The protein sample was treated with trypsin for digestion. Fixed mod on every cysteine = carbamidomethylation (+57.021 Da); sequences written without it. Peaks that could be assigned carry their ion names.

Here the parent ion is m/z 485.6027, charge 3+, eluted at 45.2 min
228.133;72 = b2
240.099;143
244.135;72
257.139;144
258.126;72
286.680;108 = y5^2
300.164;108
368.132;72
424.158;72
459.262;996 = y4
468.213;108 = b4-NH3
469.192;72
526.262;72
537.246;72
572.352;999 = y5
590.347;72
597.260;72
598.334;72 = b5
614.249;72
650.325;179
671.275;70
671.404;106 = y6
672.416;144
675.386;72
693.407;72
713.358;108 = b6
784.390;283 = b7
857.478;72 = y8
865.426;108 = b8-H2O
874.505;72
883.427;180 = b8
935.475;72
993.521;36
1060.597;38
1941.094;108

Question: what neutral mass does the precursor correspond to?
(m/z − 1.00728) × 3 = 1453.786 Da.

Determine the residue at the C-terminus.
Arginine, written R.

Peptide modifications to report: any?
No reportable modification.

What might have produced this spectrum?
  VQQEIDAVIGQVR 0.99

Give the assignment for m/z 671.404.
The peak at m/z 671.404 is assigned to y6, which represents the last 6 residues (VIGQVR), charge 1+.